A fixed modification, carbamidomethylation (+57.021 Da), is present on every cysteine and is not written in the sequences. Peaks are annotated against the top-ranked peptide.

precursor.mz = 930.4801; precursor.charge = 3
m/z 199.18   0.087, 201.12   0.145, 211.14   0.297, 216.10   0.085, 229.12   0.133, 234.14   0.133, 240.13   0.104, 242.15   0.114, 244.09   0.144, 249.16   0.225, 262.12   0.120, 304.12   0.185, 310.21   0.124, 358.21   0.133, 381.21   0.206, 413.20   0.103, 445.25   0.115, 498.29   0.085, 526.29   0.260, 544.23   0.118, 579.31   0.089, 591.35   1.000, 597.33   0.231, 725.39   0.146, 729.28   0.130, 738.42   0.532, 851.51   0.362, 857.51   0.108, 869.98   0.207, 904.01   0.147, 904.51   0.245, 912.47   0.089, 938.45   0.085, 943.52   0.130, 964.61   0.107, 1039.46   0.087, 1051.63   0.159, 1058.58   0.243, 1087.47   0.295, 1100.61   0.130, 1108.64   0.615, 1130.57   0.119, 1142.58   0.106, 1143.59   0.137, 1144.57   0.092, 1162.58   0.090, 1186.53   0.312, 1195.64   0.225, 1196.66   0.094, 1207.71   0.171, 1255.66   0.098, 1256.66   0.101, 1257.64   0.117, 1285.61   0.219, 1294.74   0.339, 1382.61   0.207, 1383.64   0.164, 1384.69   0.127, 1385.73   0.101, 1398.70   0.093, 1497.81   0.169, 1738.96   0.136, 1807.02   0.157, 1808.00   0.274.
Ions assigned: 201.12 a2; 211.14 internal PI; 229.12 b2; 234.14 y2; 242.15 internal IAG; 244.09 internal GAD; 358.21 internal LFP; 381.21 y3; 413.20 b4; 445.25 internal PLFS; 498.29 a5; 526.29 b5; 579.31 b6-H2O; 591.35 y5; 597.33 b6; 725.39 b8; 738.42 y6; 851.51 y7; 1051.63 y9; 1108.64 y10; 1207.71 y11; 1294.74 y12; 1382.61 b15
Top candidate: LDSPIAGADGQNDAGLSVGSLLFPLFSK
Reliability: confident
Runners-up: none in contention
Chemical formula: C125H197N31O41 | Precursor mass error: -3.5 ppm | Explained intensity: 49% | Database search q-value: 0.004 | Measured neutral mass: 2788.418 Da | Stretches of unproven order: L1-D2, S3-P4, G7-A8, D9-G15, S20-L21, P24-L25, S27-K28

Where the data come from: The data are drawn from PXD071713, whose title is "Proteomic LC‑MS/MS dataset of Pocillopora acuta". The specimen is from Pocillopora acuta. Sample conditions: material: whole larvae (pool of 10); time: stage 4 settler. The sample was digested using trypsin. For these measurements the instrument was Q Exactive HF and fragmentation was done by HCD.